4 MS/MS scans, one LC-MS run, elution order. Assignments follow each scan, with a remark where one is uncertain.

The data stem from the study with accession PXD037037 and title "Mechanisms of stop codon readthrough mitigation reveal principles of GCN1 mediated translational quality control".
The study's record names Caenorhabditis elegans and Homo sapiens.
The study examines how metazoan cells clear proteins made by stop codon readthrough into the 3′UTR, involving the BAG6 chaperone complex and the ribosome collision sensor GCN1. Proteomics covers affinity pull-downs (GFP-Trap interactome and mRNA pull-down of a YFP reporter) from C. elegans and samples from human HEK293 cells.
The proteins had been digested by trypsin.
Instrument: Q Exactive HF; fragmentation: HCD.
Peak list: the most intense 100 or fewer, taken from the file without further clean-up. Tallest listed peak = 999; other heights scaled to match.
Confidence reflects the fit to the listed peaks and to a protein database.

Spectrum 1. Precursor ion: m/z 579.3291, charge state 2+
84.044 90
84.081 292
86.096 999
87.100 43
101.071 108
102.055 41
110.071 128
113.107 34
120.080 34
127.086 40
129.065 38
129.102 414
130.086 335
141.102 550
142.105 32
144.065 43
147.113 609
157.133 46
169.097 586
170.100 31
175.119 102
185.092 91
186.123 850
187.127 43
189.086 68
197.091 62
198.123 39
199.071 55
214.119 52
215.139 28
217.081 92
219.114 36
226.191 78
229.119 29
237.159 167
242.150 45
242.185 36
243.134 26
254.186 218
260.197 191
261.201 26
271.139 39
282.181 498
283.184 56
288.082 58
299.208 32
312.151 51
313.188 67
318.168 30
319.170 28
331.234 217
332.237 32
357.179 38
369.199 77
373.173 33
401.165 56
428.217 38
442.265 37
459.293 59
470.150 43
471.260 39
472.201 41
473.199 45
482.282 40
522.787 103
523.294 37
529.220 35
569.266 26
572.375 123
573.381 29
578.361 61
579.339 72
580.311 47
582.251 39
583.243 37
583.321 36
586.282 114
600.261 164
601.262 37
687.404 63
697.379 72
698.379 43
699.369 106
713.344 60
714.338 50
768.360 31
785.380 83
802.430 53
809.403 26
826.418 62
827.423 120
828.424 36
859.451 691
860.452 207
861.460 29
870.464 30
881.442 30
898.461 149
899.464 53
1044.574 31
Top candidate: LK[Carbamidomethyl]GDDLQAIK
Conf.: 75%
Precursor neutral mass: 1156.644 Da
Peak annotations: imm(Q-NH3) 84.04, imm(K-NH3) 84.08, imm(L/I) 86.10, imm(L/I) isotope 87.10, imm(Q) 101.07, y1-H2O 129.10, y1-NH3 130.09, y1 147.11, internal DL 229.12, internal LQ 242.15, y2-H2O 242.19, y2 260.20, y2 isotope 261.20, b2-NH3 282.18, b2-NH3 isotope 283.18, internal GDD 288.08, b2 299.21, internal LQA 313.19, y3 331.23, y3 isotope 332.24, internal DLQ 357.18, internal GDDL 401.17, y4-NH3 442.27, y4 459.29, b4 471.26, internal DDLQ 472.20, internal K[Carbamidomethyl]GDD 473.20, y9^2+ 522.79, y5 572.38, y5 isotope 573.38, b5 586.28, y6 687.40, b6 699.37, y7 802.43, b7 827.42, b7 isotope 828.42, y8 859.45, y8 isotope 860.45, y8 2nd isotope 861.46, a8 870.46, b8-NH3 881.44, b8 898.46, b8 isotope 899.46, y9 1044.57

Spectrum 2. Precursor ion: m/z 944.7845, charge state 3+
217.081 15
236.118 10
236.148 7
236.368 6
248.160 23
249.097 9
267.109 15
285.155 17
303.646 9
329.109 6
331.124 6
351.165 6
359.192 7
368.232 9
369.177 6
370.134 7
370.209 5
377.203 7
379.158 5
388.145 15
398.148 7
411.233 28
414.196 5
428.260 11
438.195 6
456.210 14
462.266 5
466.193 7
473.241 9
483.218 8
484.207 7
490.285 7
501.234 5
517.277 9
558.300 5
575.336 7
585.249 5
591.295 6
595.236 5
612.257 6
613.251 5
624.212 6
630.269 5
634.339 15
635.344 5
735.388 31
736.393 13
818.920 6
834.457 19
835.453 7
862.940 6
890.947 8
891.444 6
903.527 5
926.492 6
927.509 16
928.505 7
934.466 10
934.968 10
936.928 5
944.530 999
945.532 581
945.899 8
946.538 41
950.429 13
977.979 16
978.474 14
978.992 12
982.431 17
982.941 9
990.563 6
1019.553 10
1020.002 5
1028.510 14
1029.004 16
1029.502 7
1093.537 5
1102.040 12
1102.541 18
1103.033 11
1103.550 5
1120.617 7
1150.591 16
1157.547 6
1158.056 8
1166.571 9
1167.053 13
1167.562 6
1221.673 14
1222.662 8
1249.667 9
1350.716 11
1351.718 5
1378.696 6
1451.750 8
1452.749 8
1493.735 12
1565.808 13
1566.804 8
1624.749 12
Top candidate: SENGLEFTSSGSANTETTK[Carbamidomethyl]VTGSLETK
Conf.: 75%
Precursor neutral mass: 2831.332 Da
Peak annotations: b2 217.08, y2 248.16, internal NGL 285.16, b3 331.12, y3-H2O 359.19, b4-H2O 370.13, y3 377.20, b4 388.15, internal ENGL 414.20, b5-H2O 483.22, b5-NH3 484.21, y4 490.29, b5 501.23, b6-H2O 612.26, b6-NH3 613.25, b6 630.27, y6 634.34, y6 isotope 635.34, y7 735.39, y7 isotope 736.39, y15^2+ 818.92, y8 834.46, y17^2+ 890.95, y17^2+ isotope 891.44, y18^2+ 934.47, y18^2+ isotope 934.97, y19^2+ 977.98, y19^2+ isotope 978.47, y20-NH3^2+ 1020.00, y20^2+ 1028.51, y20^2+ isotope 1029.00, y20^2+ 2nd isotope 1029.50, y21-NH3^2+ 1093.54, y21^2+ 1102.04, y21^2+ isotope 1102.54, y21^2+ 2nd isotope 1103.03, y10 1120.62, y22-H2O^2+ 1157.55, y22-H2O^2+ isotope 1158.06, y22^2+ 1166.57, y11 1221.67, y12 1350.72, y12 isotope 1351.72, y13 1451.75, y13 isotope 1452.75, y14 1565.81, y14 isotope 1566.80

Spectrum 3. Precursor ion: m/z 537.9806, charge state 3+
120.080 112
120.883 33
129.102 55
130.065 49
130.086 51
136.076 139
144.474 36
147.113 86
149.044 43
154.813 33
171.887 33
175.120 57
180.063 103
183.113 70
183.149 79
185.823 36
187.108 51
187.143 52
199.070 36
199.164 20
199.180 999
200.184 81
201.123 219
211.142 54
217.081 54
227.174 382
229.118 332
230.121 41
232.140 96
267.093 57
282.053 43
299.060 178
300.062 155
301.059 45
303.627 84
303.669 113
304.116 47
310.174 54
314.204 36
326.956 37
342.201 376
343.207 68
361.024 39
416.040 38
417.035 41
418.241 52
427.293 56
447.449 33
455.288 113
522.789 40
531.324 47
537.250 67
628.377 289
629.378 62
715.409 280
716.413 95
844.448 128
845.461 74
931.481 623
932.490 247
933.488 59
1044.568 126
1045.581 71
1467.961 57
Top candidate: IILDLISESPIK[Carboxymethyl]GR
Conf.: 75%
Precursor neutral mass: 1610.920 Da
Peak annotations: y1 175.12, internal IS-H2O 183.11, internal PI-CO 183.15, internal SE-H2O 199.07, a2 199.18, a2 isotope 200.18, internal IS 201.12, internal PI 211.14, internal SE 217.08, b2 227.17, internal LD 229.12, internal LD isotope 230.12, y2 232.14, internal SES 304.12, internal ILD 342.20, internal ILD isotope 343.21, y3 418.24, a4 427.29, b4 455.29, y9^2+ 522.79, y4 531.32, y5 628.38, y5 isotope 629.38, y6 715.41, y6 isotope 716.41, y7 844.45, y8 931.48, y8 isotope 932.49, y8 2nd isotope 933.49, y9 1044.57

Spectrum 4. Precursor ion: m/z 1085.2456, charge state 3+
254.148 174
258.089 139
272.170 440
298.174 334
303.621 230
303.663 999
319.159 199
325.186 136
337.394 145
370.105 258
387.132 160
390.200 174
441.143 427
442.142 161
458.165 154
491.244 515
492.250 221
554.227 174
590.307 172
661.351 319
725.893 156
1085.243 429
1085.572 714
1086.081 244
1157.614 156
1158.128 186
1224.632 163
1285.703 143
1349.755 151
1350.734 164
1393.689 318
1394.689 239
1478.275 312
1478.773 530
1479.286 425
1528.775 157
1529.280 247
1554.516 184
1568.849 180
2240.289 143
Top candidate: VPTPC[Carbamidomethyl]EALATLRPVQLIGGEQTLFAVTADGK with an M+1 precursor
Conf.: 90%
Precursor neutral mass: 3252.715 Da (M+1 peak) | Order taken from the database: V1-T3, P4-C5, E6-I17, G18-F24, D29-K31
Peak annotations: b3 298.17, y3 319.16, internal PVQ 325.19, internal PC[Carbamidomethyl]E 387.13, y4 390.20, internal PC[Carbamidomethyl]EA 458.17, y5 491.24, y5 isotope 492.25, y6 590.31, y7 661.35, b22-H2O^2+ 1157.61, y26^2+ 1349.76, y14 1393.69, y14 isotope 1394.69, y28^2+ 1478.28, y28^2+ isotope 1478.77, y28^2+ 2nd isotope 1479.29